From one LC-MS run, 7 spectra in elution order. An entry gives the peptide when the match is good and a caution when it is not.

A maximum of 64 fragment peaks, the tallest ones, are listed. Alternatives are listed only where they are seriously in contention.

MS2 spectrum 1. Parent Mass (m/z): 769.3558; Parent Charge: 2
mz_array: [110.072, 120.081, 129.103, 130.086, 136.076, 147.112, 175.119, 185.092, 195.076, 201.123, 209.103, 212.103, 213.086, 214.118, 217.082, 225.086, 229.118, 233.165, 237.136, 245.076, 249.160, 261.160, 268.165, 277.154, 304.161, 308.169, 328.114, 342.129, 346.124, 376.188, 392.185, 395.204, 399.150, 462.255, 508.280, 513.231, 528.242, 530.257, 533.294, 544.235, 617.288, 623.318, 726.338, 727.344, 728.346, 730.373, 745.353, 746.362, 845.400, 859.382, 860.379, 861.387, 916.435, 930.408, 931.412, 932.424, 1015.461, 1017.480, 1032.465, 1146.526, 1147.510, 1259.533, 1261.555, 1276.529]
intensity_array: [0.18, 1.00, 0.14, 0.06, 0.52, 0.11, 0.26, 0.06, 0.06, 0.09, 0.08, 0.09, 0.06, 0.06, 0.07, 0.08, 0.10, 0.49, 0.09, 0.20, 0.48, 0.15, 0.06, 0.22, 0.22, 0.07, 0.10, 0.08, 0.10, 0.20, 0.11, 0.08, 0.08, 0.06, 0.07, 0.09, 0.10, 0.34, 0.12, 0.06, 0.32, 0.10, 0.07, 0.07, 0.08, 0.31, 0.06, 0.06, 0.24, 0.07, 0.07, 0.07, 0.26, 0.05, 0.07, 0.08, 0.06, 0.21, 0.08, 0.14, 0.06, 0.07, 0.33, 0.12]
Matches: not identified

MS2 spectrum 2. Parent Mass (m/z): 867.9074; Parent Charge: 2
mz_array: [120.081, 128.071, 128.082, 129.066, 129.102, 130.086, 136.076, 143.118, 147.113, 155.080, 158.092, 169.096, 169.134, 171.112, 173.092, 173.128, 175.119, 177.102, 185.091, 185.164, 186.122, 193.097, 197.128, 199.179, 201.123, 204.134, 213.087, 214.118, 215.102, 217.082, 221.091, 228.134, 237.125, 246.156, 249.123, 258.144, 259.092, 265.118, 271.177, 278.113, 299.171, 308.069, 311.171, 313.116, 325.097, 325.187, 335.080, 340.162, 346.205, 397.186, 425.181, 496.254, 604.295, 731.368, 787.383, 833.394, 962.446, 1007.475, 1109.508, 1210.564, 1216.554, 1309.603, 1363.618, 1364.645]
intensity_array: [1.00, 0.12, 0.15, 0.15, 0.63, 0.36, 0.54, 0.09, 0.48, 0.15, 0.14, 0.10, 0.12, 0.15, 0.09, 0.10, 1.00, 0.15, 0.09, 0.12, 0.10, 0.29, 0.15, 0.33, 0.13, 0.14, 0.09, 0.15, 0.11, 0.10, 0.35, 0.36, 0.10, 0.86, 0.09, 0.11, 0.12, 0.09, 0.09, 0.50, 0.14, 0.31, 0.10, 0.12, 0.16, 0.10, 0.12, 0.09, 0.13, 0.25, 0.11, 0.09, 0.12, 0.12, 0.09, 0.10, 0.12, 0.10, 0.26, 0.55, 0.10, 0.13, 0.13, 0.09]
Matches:
  GYGFVTFETQEEAQK as its M+1 isotope, probability 99%
Mods: none
Explained intensity: 44%
Protein match: Protein boule-like (BOLL, A0A674HSH7)
Order taken from the database: G1-Y2, T9-Q10, A13-Q14
Assignments: 120.081: imm(F) | 129.102: y1-H2O | 130.086: y1-NH3 | 136.076: imm(Y) | 147.113: y1 | 193.097: a2 | 221.091: b2 | 258.144: y2-NH3 | 278.113: b3 | 346.205: y3 | 397.186: a4 | 425.181: b4 | 604.295: y5 | 833.394: y7 | 962.446: y8 | 1109.508: y9 | 1210.564: y10 | 1309.603: y11

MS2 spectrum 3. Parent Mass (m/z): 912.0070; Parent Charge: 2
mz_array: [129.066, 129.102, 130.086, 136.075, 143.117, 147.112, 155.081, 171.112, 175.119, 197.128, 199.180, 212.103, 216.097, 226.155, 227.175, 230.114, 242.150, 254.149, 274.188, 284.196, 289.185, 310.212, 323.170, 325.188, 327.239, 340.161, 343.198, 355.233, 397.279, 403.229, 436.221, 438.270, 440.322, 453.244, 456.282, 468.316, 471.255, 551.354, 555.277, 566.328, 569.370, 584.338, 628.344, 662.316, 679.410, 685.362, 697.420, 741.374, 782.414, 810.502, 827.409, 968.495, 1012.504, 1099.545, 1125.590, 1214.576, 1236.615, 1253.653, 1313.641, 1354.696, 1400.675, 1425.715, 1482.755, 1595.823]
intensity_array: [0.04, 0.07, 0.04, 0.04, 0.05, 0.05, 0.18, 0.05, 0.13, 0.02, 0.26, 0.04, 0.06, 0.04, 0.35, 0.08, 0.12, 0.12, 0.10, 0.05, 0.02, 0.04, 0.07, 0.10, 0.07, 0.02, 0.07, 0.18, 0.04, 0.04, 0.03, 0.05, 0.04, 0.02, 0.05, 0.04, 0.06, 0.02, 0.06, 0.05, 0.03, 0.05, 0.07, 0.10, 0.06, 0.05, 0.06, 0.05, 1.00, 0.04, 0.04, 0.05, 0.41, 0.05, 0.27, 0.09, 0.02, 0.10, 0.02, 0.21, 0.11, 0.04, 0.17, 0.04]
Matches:
  LLIGATQLTEPGPGAEVR as its M+1 isotope, probability 99%
Mods: none
Explained intensity: 75%
Protein match: Acrosin (LOC100230182, A0A674GKM4)
Order taken from the database: T9-E10, P13-A15
Assignments: 129.066: int. GA | 143.117: int. IG-CO | 155.081: int. PG | 171.112: int. IG | 175.119: y1 | 199.180: a2 | 212.103: int. GPG | 227.175: b2 | 230.114: int. TQ | 242.150: int. QL | 274.188: y2 | 284.196: int. LIG | 325.188: int. TQL-H2O | 343.198: int. TQL | 355.233: int. LIGA | 397.279: b4 | 403.229: y3 | 440.322: a5 | 468.316: b5 | 551.354: b6-H2O | 569.370: b6 | 628.344: y6 | 679.410: b7-H2O | 685.362: y7 | 697.420: b7 | 782.414: y8 | 810.502: b8 | 1012.504: y10 | 1125.590: y11 | 1236.615: y12-NH3 | 1253.653: y12 | 1354.696: y13 | 1425.715: y14 | 1482.755: y15 | 1595.823: y16

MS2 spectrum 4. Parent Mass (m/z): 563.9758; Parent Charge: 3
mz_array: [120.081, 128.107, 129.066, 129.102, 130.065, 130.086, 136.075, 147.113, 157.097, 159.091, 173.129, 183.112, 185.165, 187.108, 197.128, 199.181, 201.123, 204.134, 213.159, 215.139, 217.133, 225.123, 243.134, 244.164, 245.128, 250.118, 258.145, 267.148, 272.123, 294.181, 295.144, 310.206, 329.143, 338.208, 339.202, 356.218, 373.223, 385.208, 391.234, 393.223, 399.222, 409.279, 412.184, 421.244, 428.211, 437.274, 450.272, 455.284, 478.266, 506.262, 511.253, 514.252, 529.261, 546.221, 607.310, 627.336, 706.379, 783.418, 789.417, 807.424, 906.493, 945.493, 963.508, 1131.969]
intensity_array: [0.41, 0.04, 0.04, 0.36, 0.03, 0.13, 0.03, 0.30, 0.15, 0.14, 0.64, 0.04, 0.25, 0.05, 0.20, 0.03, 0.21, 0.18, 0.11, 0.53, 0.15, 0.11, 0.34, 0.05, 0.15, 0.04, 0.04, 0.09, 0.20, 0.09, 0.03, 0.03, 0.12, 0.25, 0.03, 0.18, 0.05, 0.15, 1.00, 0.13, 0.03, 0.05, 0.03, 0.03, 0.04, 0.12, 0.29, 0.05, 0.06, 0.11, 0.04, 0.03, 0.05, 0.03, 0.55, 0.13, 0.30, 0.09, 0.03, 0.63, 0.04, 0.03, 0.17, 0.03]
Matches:
  EILVGDVGVTVTDPFK as its M+1 isotope, probability 99%
Mods: none
Explained intensity: 82%
Protein match: Destrin, actin depolymerizing factor (DSTN, B5G1W5)
Order taken from the database: E1-I2, G5-D6
Assignments: 120.081: imm(F) | 129.102: y1-H2O | 130.086: y1-NH3 | 147.113: y1 | 157.097: int. VG | 173.129: int. VT-CO | 183.112: int. VT-H2O | 185.165: int. LV-CO | 201.123: int. VT | 213.159: int. LV | 215.139: a2 | 217.133: int. PF-CO | 225.123: b2-H2O | 243.134: b2 | 245.128: int. PF | 258.145: int. GVT | 272.123: int. VGD | 294.181: y2 | 329.143: int. GDVG | 338.208: b3-H2O | 356.218: b3 | 373.223: y3-H2O | 385.208: int. LVGD | 391.234: y3 | 437.274: b4-H2O | 455.284: b4 | 506.262: y4 | 607.310: y5 | 627.336: b6 | 706.379: y6 | 783.418: b8 | 789.417: y7-H2O | 807.424: y7 | 906.493: y8 | 945.493: y9-H2O | 963.508: y9

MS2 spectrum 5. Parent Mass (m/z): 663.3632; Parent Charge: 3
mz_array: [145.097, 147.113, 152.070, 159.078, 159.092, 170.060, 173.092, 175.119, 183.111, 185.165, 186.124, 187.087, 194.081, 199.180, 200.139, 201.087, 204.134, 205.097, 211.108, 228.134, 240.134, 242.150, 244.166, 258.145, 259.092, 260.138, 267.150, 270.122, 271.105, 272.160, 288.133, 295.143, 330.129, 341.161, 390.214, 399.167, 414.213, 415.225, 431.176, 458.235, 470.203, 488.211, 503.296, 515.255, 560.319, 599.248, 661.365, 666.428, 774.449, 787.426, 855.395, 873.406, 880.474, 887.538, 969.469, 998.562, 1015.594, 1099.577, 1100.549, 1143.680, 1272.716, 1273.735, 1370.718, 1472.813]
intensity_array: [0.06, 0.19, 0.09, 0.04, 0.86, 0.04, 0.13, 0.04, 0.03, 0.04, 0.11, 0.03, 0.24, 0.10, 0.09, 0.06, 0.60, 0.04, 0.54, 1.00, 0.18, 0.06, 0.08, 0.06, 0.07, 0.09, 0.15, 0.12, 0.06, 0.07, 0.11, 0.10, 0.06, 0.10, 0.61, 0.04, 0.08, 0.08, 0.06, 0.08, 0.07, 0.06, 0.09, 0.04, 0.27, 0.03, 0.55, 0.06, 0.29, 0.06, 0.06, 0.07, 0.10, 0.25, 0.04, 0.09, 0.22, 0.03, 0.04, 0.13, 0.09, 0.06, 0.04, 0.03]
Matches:
  VQWTAEEKQLITGLWGK as its M+1 isotope, probability 99%
Mods: none
Explained intensity: 81%
Order taken from the database: V1-Q2, A5-E6
Assignments: 145.097: int. TA-CO | 147.113: y1 | 159.078: int. TG | 159.092: imm(W) | 173.092: int. TA | 186.124: y2-H2O | 200.139: a2 | 201.087: int. AE | 204.134: y2 | 211.108: b2-NH3 | 228.134: b2 | 240.134: int. EK-H2O | 242.150: int. QL | 258.145: int. EK | 259.092: int. EE | 260.138: int. WT-CO | 270.122: int. WT-H2O | 272.160: int. ITG | 288.133: int. WT | 330.129: int. AEE | 390.214: y3 | 414.213: b3 | 431.176: int. TAEE | 488.211: int. WTAE | 503.296: y4 | 515.255: b4 | 560.319: y5 | 661.365: y6 | 774.449: y7 | 787.426: y14^2 | 880.474: y15^2 | 887.538: y8 | 998.562: y9-NH3 | 1015.594: y9 | 1100.549: b9 | 1143.680: y10 | 1272.716: y11 | 1472.813: y13

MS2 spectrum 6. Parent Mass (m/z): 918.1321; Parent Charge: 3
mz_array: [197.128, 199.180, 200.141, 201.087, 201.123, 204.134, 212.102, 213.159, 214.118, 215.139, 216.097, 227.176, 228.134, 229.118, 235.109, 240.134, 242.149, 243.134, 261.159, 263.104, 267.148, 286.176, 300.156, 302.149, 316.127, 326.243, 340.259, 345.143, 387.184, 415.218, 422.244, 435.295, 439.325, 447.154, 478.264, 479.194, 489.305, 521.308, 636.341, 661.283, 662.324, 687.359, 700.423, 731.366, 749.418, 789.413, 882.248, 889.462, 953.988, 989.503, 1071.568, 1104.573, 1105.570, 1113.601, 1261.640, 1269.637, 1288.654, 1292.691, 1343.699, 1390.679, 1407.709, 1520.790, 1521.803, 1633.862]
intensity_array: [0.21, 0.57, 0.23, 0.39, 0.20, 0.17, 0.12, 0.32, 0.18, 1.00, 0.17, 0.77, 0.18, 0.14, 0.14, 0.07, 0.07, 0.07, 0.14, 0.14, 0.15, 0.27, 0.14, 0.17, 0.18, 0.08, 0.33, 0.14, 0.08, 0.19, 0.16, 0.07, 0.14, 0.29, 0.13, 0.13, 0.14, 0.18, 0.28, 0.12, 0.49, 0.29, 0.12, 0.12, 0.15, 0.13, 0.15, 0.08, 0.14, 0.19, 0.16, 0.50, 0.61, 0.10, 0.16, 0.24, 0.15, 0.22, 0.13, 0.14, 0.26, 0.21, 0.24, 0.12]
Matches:
  TIAEMDIASGEILDNSQTLLDVM(+15.99)KK as its M+1 isotope, probability 99%
Mods: oxidation on M23
Explained intensity: 36%
Order taken from the database: T1-I2, M5-D6, S9-E11, N15-L19, M23-K25
Assignments: 197.128: b2-H2O | 215.139: b2 | 216.097: int. ASG | 261.159: y4^2 | 286.176: b3 | 300.156: int. DIA | 387.184: int. DIAS | 415.218: b4 | 422.244: y3 | 447.154: int. AEMD | 521.308: y4 | 636.341: y5 | 661.283: b6 | 749.418: y6 | 953.988: y17^2 | 989.503: y18^2 | 1292.691: y11 | 1390.679: y12-NH3 | 1407.709: y12 | 1520.790: y13 | 1521.803: y13 13C | 1633.862: y14

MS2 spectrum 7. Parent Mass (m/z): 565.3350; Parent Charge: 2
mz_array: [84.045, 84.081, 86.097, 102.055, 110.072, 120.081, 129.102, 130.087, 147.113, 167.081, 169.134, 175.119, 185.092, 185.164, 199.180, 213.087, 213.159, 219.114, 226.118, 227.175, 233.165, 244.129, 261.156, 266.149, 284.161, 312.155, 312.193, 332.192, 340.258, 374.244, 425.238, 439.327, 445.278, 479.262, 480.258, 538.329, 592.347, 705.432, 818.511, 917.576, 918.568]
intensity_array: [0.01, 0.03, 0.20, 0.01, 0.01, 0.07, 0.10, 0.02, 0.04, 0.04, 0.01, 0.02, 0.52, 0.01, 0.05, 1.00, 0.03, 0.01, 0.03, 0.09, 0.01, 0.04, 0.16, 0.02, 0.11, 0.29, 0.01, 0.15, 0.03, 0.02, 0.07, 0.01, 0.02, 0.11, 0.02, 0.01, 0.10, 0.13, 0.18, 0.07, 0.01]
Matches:
  (+26.02)-DAVLLLFANK, probability 85%
Mods: an acetaldehyde adduct on the N-terminus
Mass error: +1.0 ppm
Explained intensity: 95%
Protein match: ADP-ribosylation factor (ARF4, A0A674GZV2)
Order taken from the database: D1-A2
Assignments: 84.081: imm(K-NH3) | 86.097: imm(L/I) | 120.081: imm(F) | 129.102: y1-H2O | 130.087: y1-NH3 | 147.113: y1 | 185.092: a2 | 185.164: int. VL-CO | 199.180: int. LL-CO | 213.087: b2 | 213.159: int. VL | 219.114: int. FA | 227.175: int. LL | 244.129: y2-NH3 | 261.156: y2 | 284.161: a3 | 312.155: b3 | 332.192: y3 | 340.258: int. LLL | 374.244: int. LLF | 425.238: b4 | 439.327: int. VLLL | 445.278: int. LLFA | 479.262: y4 | 538.329: b5 | 592.347: y5 | 705.432: y6 | 818.511: y7 | 917.576: y8

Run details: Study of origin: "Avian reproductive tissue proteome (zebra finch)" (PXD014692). Species: Taeniopygia guttata. The sample: run type: fraction series; extract: RIPA buffer protein extract, SDS-PAGE in-gel tryptic digest. Enzyme used for proteolysis: trypsin. How were the spectra acquired? On Q Exactive, using HCD.